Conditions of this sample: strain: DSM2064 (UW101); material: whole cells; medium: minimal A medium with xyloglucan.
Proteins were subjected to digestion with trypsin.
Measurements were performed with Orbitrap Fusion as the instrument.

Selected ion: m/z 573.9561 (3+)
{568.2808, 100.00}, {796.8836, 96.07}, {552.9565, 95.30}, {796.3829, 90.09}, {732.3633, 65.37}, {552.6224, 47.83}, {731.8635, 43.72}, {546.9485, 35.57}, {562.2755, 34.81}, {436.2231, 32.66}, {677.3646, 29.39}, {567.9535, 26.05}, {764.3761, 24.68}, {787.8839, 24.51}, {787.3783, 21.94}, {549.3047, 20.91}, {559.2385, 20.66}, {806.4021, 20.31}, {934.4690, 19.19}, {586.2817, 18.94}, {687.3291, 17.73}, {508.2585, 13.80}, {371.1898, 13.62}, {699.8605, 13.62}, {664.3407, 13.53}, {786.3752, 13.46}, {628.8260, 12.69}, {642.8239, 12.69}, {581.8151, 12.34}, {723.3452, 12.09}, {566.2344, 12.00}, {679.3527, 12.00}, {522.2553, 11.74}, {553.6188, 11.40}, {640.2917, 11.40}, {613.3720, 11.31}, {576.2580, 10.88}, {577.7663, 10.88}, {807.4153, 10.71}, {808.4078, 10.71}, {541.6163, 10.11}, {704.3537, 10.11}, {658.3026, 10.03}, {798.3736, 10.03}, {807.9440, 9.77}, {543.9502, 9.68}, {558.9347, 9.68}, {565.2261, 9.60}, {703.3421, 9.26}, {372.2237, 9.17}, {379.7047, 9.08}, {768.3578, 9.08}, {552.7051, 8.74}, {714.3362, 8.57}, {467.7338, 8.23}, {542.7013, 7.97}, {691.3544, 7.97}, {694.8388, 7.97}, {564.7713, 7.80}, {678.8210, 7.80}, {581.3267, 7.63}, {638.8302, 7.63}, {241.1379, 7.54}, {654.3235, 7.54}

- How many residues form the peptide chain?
  The peptide is 15 residues long.

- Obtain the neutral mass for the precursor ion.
  1718.846 Da, from (m/z − 1.00728) × 3.

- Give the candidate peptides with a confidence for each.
  #1 KEGEDKVQEQIAM[+15.9949]AK [99%]

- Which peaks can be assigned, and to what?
  m/z 436.2231: y_4
m/z 549.3047: y_5
m/z 677.3646: y_6
m/z 806.4021: y_7
m/z 934.4690: y_8
m/z 467.7338: y_8^2
m/z 638.8302: y_11^2
m/z 731.8635: y_13^2
m/z 796.3829: y_14^2
m/z 559.2385: b_5
m/z 687.3291: b_6
m/z 522.2553: b_9^2
m/z 586.2817: b_10^2
m/z 642.8239: b_11^2
m/z 787.3783: b_14^2
m/z 372.2237: y_4-CH4SO
m/z 694.8388: y_12-NH3^2
m/z 699.8605: y_13-CH4SO^2
m/z 723.3452: y_13-NH3^2
m/z 577.7663: b_10-NH3^2
m/z 552.6224: prec-CH4SO^3
m/z 567.9535: prec-H2O^3
m/z 568.2808: prec-NH3^3
m/z 371.1898: internal EQI
m/z 552.9565: prec-CH4SO^3+i
m/z 732.3633: y_13^2+i
m/z 787.8839: b_14^2+i
m/z 796.8836: y_14^2+i

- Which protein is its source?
  Acyl-CoA dehydrogenase (SAMN02927916_2748, A0ABY0LTT2, Flavobacterium anhuiense), residues 522 to 536; number of other genes with the same peptide: 1.

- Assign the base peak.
  The ion at m/z 568.2808 is prec-NH3^3, corresponding to the whole peptide after loss of ammonia.

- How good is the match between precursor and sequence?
  Expected m/z 573.9576; deviation -2.6 ppm.